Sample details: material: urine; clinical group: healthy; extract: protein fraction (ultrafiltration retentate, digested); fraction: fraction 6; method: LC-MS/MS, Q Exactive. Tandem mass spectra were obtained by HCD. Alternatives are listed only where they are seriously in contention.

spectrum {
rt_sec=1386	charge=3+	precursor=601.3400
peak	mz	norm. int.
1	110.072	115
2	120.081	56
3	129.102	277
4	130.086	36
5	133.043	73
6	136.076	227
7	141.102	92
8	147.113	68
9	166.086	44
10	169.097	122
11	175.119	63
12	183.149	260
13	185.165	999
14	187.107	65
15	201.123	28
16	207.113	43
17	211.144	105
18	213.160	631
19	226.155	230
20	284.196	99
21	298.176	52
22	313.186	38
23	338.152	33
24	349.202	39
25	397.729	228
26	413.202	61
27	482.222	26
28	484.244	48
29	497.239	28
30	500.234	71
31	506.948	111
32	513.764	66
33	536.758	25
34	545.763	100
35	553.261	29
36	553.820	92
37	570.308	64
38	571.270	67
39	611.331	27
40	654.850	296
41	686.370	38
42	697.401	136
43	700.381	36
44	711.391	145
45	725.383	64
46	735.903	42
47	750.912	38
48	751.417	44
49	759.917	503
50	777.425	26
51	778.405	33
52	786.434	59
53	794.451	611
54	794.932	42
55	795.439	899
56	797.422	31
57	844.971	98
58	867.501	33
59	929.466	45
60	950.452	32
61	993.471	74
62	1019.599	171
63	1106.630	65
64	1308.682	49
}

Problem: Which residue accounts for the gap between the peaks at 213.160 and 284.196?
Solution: Gap: 71.036 | Match: alanine (A) | Residue mass: 71.037

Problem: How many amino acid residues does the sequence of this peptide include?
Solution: Residues: 17.

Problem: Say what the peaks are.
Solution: y6 697.401; y6++ 349.202; y7 +P 794.451; y7++ 397.729; y9 +PK 1019.599; y10 +S 1106.630; y10++ 553.820; y11++ +D 611.331; y12 +S 1308.682; y12++ 654.850; y13++ +I 711.391; y14++ +P 759.917; y14+++ 506.948; y15++ +A 795.439; y16++ +V 844.971; b2 +IV 213.160; b3 +A 284.196; y2-H2O 201.123; y7-NH3 777.425; y14-H2O++ 750.912; y15-H2O++ 786.434; a2 185.165; internal-AP-CO 141.102; internal-AP 169.097; internal-PI-CO 183.149; internal-PI 211.144; internal-PK 226.155; internal-PIS 298.176; internal-SPK 313.186; internal-PISD 413.202; internal-PISDS 500.234; y14-H2O++ M+1 751.417

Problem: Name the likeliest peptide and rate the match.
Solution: IVAPISDSPKPPPQRVT
Confidence: 0.90